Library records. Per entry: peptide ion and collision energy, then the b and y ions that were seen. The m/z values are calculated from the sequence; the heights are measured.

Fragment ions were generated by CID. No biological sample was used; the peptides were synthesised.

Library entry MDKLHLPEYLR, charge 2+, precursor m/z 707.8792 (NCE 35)
247.075 7 b2
288.203 15 y2
313.160 6 b5^2
339.184 12 y5^2
375.170 50 b3
418.228 8 b7^2
451.266 74 y3
464.256 69 y7^2
482.750 7 b8^2
488.254 261 b4
520.798 47 y8^2
564.281 11 b9^2
580.309 36 y4
584.846 524 y9^2
620.823 17 b10^2
625.313 221 b5
642.359 80 y10^2
677.362 999 y5
738.397 417 b6
790.446 405 y6
835.449 8 b7
927.505 650 y7
964.492 47 b8
1040.589 175 y8
1127.555 22 b9
1168.684 7 y9
1240.639 39 b10
1283.711 2 y10

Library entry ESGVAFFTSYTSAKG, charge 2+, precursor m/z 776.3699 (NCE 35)
274.103 15 b3
275.171 17 y3
357.177 3 y7^2
362.203 105 y4
373.172 62 b4
444.209 103 b5
463.251 131 y5
481.235 2 y9^2
554.769 8 y10^2
590.288 15 y11^2
591.277 159 b6
626.314 165 y6
668.333 35 y13^2
711.849 23 y14^2
713.346 296 y7
738.346 172 b7
814.394 521 y8
839.393 74 b8
926.425 42 b9
961.463 999 y9
1089.489 58 b10
1108.531 779 y10
1179.568 784 y11
1190.536 66 b11
1277.568 16 b12
1278.636 26 y12
1335.658 42 y13
1348.606 87 b13
1476.701 1 b14

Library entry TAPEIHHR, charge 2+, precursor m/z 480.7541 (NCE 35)
173.092 16 b2
175.119 26 y1
270.145 5 b3
312.178 31 y2
325.169 4 b6^2
346.185 42 y5^2
394.712 999 y6^2
399.187 13 b4
430.230 30 y7^2
449.237 52 y3
512.271 6 b5
562.321 30 y4
649.330 19 b6
691.363 13 y5
786.389 26 b7
788.416 78 y6
859.453 1 y7

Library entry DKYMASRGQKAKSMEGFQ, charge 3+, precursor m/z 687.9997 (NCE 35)
204.100 1 b3^2
244.129 33 b2
294.145 17 y2
305.139 2 b5^2
351.166 13 y3
407.193 84 b3
426.705 6 b7^2
449.210 21 y8^2
455.216 6 b8^2
480.209 12 y4
513.258 9 y9^2
519.245 15 b9^2
538.233 29 b4
577.287 15 y10^2
583.293 49 b10^2
605.798 13 y11^2
609.270 36 b5
611.249 15 y5
618.811 43 b11^2
682.859 1 b12^2
683.848 1 y12^2
696.302 5 b6
698.281 26 y6
726.375 15 b13^2
727.364 83 y13^2
762.883 185 y14^2
791.895 35 b14^2
826.376 25 y7
828.403 495 y15^2
852.403 25 b7
856.416 155 b15^2
884.927 109 b16^2
897.413 47 y8
909.425 29 b8
909.935 929 y16^2
958.461 999 b17^2
1025.508 14 y9
1037.483 17 b9
1153.567 1 y10
1165.578 8 b10
1210.589 8 y11
1236.615 6 b11
1364.710 1 b12
1366.690 1 y12

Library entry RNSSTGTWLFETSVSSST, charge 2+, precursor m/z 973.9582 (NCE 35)
271.151 19 b2
294.130 26 y3
358.183 64 b3
381.162 136 y4
445.215 135 b4
480.230 161 y5
502.251 27 b9^2
546.263 186 b5
567.262 376 y6
603.284 99 b6
640.307 214 b11^2
668.310 191 y7
690.831 86 b12^2
704.332 517 b7
734.347 179 b13^2
783.881 142 b14^2
797.352 355 y8
827.397 495 b15^2
870.913 411 b16^2
890.411 985 b8
944.421 999 y9
1003.496 924 b9
1057.505 376 y10
1150.564 887 b10
1243.584 382 y11
1279.607 588 b11
1344.632 114 y12
1380.654 510 b12
1401.653 88 y13
1467.686 209 b13
1502.701 72 y14
1566.755 719 b14
1589.733 37 y15
1653.787 116 b15

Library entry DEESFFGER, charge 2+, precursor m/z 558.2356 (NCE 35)
175.119 65 y1
245.077 596 b2
304.162 74 y2
328.164 30 y5^2
361.183 632 y3
371.680 6 y6^2
374.119 369 b3
436.201 90 y7^2
461.151 272 b4
500.722 29 y8^2
508.251 857 y4
608.220 198 b5
655.320 489 y5
742.352 977 y6
755.288 297 b6
812.310 48 b7
871.394 999 y7
941.352 87 b8

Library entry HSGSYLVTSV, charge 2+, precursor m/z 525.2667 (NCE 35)
205.118 211 y2
225.098 3 b2
266.611 1 b5^2
282.120 2 b3
306.166 457 y3
369.152 17 b4
372.687 51 b7^2
405.234 105 y4
423.211 176 b8^2
466.727 378 b9^2
518.318 28 y5
532.215 11 b5
645.299 149 b6
681.382 4 y6
744.367 999 b7
768.414 2 y7
825.435 1 y8
845.415 564 b8
912.467 1 y9
932.447 104 b9

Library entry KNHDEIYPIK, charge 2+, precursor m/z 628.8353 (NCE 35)
243.145 49 b2
260.197 22 y2
317.202 4 y5^2
357.250 297 y3
369.182 6 b6^2
380.204 29 b3
439.237 3 y7^2
450.714 36 b7^2
495.231 128 b4
499.241 174 b8^2
507.766 134 y8^2
520.313 184 y4
555.783 338 b9^2
564.788 999 y9^2
624.274 1 b5
633.397 20 y5
737.358 90 b6
762.440 233 y6
877.467 217 y7
900.421 345 b7
997.474 32 b8
1014.525 283 y8
1110.558 180 b9
1128.568 164 y9

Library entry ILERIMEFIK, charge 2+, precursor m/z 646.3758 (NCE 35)
227.175 94 b2
260.197 91 y2
313.205 21 b5^2
334.178 22 y5^2
356.218 22 b3
407.265 332 y3
443.247 144 b7^2
468.770 168 y7^2
512.319 381 b4
516.781 218 b8^2
533.292 216 y8^2
536.308 163 y4
573.323 82 b9^2
589.834 274 y9^2
625.403 314 b5
667.348 94 y5
756.444 648 b6
780.432 108 y6
885.486 920 b7
936.534 59 y7
1032.555 999 b8
1065.576 87 y8
1145.639 959 b9
1178.660 12 y9

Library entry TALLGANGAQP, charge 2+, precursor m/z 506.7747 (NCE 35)
173.092 29 b2
244.129 45 y2
286.176 71 b3
315.166 16 y3
372.188 72 y4
399.260 155 b4
456.282 32 b5
486.231 261 y5
527.319 205 b6
557.268 32 y6
614.289 130 y7
641.362 95 b7
698.383 19 b8
727.373 115 y8
769.420 146 b9
840.457 27 y9
897.479 999 b10

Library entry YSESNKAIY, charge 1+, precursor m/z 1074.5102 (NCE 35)
366.202 7 y3
380.145 3 b3
467.177 7 b4
494.297 39 y4
581.220 45 b5
608.340 18 y5
695.372 45 y6
709.315 154 b6
780.352 380 b7
824.415 18 y7
893.436 999 b8
911.447 12 y8